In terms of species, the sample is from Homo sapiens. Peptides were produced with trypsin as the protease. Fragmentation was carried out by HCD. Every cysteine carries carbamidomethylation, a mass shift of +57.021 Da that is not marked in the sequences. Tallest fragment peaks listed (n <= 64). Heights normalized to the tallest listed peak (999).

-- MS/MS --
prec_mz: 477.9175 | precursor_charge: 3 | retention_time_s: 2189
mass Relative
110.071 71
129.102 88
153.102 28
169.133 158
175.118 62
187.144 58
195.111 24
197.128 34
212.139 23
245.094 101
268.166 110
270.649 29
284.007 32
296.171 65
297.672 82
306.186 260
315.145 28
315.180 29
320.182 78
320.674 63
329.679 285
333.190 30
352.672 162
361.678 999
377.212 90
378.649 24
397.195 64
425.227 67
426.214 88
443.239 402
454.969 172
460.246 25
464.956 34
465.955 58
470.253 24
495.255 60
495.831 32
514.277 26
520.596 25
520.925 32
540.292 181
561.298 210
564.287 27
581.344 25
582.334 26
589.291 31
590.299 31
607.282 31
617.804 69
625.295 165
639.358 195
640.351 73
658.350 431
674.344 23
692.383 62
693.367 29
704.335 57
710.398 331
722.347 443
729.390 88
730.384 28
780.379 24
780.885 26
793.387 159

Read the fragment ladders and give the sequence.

Precursor record: m/z 477.9175 | charge 3+ | neutral mass 1430.731 Da.

Reading from the C-terminal end, the y series starts at water plus a proton (19.018):
y1 175.118: +156.100 = R
y3 377.212: +202.094 = possibly A + M, or T + T (order not shown)
y5 625.295: +248.083 = possibly M(+15.99) + T (order not shown)
y6 722.347: +97.052 = P
y7 793.387: +71.040 = A
From the last y ion up to MH+: 638.35 = a gap of unknown composition

b series from the N-terminal end, starting value H+ (1.007):
b2 315.180: +314.173 = possibly K + W (order not shown)
b3 443.239: +128.059 = Q
b4 540.292: +97.053 = P
b5 639.358: +99.066 = V
b6 710.398: +71.040 = A

So far the sequence reads [gap 314.173]QPVAP[gap 248.083][gap 202.094]R, with masses in place of the unread parts.

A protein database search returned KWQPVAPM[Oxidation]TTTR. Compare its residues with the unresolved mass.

KW weighs 314.174, for the gap of 314.173.
M[Oxidation]T weighs 248.083, for the gap of 248.083.
TT weighs 202.095, for the gap of 202.094.
The peptide's calculated mass is 1430.734 Da.

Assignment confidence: near certain, 99%
Fragment annotation: 169.133 is int. PV-CO, 175.118 is y1, 197.128 is int. PV, 245.094 is int. PM[Oxidation], 268.166 is int. PVA, 270.649 is b4^2, 315.145 is int. WQ, 315.180 is b2, 320.182 is b5^2, 329.679 is y6-CH4SO^2, 352.672 is y6-H2O^2, 361.678 is y6^2, 377.212 is y3, 397.195 is y7^2, 425.227 is b3-H2O, 426.214 is b3-NH3, 443.239 is b3, 460.246 is y4-H2O, 495.255 is y9^2, 540.292 is b4, 561.298 is y5-CH4SO, 607.282 is y5-H2O, 625.295 is y5, 639.358 is b5, 658.350 is y6-CH4SO, 692.383 is b6-H2O, 693.367 is b6-NH3, 704.335 is y6-H2O, 710.398 is b6, 722.347 is y6, 729.390 is y7-CH4SO, 793.387 is y7